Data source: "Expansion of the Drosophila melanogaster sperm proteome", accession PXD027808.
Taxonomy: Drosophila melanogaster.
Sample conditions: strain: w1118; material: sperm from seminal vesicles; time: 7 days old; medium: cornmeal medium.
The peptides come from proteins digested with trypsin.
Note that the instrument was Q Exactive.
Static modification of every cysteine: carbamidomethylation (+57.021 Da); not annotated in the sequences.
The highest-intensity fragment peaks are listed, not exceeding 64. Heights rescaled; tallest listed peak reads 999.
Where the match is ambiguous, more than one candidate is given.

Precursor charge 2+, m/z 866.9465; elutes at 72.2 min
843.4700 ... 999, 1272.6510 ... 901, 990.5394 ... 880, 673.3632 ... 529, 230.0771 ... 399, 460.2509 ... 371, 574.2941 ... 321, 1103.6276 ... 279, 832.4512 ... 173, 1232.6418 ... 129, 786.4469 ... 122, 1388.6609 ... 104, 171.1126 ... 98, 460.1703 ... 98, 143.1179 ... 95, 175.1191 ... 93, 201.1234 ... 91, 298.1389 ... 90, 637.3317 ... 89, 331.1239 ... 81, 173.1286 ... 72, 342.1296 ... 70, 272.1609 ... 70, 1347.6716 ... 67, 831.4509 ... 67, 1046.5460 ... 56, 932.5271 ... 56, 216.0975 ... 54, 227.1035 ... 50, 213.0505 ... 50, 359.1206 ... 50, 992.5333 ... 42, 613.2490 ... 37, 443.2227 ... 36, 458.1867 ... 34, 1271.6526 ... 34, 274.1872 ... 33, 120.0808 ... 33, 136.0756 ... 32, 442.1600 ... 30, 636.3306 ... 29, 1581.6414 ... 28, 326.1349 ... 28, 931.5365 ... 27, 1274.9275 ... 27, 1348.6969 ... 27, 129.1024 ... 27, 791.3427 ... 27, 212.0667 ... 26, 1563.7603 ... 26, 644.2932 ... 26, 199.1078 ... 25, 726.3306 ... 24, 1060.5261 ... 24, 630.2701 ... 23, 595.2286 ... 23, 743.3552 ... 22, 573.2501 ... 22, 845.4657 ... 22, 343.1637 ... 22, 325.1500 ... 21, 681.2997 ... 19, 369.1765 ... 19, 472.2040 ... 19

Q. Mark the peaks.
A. 175.1191 -> y1 +R, 460.2509 -> y4 +PST, 574.2941 -> y5 +N, 673.3632 -> y6 +V, 786.4469 -> y7 +I, 843.4700 -> y8 +G, 990.5394 -> y9 +F, 1103.6276 -> y10 +L, 1347.6716 -> y12 +DE, 171.1126 -> b2 +AV, 272.1609 -> b3 +T, 630.2701 -> b6 +NDE, 743.3552 -> b7 +L, 1060.5261 -> b10 +FGI, 443.2227 -> y4-NH3, 369.1765 -> b4-NH3, 613.2490 -> b6-NH3, 726.3306 -> b7-NH3, 143.1179 -> a2, 173.1286 -> int VT-CO, 201.1234 -> int VT, 216.0975 -> int TN, 230.0771 -> int ND, 331.1239 -> int TND, 359.1206 -> int NDE, 460.1703 -> int TNDE, 472.2040 -> int NDEL, 120.0808 -> immonium F

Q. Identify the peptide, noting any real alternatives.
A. AVTNDELFGIVNPSTR
Posterior probability: 99%

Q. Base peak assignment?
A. m/z 843.4700: y8, the last 8 residues (GIVNPSTR), charge 1+.

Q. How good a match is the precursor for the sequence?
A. The m/z should be 866.9469 in theory, so the error is -0.4 ppm.

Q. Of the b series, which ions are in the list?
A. b2, b3, b6, b7 and b10.